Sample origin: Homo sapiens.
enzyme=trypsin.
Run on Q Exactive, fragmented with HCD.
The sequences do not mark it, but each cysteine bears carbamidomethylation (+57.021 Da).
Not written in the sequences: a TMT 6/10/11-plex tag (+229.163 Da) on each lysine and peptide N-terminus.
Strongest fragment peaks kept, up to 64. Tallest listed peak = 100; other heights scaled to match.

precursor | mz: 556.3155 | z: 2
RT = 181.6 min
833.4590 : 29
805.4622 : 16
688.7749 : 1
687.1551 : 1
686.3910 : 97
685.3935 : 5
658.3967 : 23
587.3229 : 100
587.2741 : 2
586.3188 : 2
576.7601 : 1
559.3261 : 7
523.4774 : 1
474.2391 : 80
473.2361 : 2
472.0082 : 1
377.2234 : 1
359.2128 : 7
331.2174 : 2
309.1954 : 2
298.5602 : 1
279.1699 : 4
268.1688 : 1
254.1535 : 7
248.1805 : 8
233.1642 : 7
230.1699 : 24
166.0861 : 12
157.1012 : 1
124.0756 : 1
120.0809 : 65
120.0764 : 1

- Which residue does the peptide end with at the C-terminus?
  Phenylalanine, symbol F.

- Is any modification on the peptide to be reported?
  No modifications to list.

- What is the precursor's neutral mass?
  1110.616 Da, which is the difference m/z − 1.00728 multiplied by 2.

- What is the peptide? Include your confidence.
  EDLVFIF - very strong, 99%

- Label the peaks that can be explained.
  587.3229 b3+; 686.3910 b4+; 474.2391 b2+; 120.0809 Imm-F; 833.4590 b5+; 230.1699 whole tag; 658.3967 a4+; 805.4622 a5+; 166.0861 y1+; 359.2128 b1+; 559.3261 a3+; 279.1699 y2+; 331.2174 a1+

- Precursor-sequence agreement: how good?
  The deviation from the calculated m/z of 556.3155 is 0.0 ppm.